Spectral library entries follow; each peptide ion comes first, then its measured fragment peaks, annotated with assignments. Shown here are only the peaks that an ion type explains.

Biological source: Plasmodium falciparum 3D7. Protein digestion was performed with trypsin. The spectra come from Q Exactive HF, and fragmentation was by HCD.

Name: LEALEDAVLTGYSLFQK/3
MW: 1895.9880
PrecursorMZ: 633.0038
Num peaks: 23
136.076 62 Y immonium
147.113 28 y1
157.133 20 internal-AL-CO
185.128 21 internal-AL
215.139 80 a2
243.134 83 b2
257.159 22 y2-H2O
258.143 37 y2-NH3
275.172 30 y2
276.134 29 internal-FQ
314.170 54 b3
316.114 19 internal-EDA
358.159 20 internal-LED
422.240 65 y3
429.197 32 internal-ALED
535.324 27 y4
622.357 61 y5
671.324 24 b6
742.362 44 b7
785.419 35 y6
841.431 18 b8
842.440 100 y7
943.487 84 y8
Match probability: 99%